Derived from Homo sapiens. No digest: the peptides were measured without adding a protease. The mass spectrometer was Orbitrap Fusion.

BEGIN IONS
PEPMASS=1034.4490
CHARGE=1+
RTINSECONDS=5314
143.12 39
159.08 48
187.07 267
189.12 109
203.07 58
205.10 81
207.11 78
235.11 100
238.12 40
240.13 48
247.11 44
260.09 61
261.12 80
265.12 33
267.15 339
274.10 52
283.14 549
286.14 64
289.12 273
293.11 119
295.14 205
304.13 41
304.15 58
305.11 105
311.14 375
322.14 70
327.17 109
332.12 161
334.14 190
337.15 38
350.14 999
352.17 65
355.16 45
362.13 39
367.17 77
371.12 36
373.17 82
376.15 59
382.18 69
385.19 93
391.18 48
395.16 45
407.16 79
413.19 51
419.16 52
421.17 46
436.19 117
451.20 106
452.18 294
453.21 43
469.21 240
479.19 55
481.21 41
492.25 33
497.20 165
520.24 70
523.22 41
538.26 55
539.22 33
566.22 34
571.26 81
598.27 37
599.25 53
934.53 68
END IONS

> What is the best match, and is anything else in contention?
1) GEYFFSDGI	very high

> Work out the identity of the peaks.
159.08 is a2 | 187.07 is b2 | 189.12 is y2 | 260.09 is int SDG | 286.14 is y3-H2O | 304.15 is y3 | 322.14 is a3 | 350.14 is b3 | 373.17 is y4-H2O | 382.18 is int FFS | 391.18 is y4 | 407.16 is int FSDG | 469.21 is a4 | 479.19 is b4-H2O | 497.20 is b4 | 520.24 is y5-H2O | 538.26 is y5

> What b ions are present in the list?
b2, b3 and b4.

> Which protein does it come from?
Inosine-5'-monophosphate dehydrogenase 2 (IMPDH2, P12268), residues 398 to 406.

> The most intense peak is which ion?
Peak m/z 350.14 -> b3: the first 3 residues (GEY), charge 1+.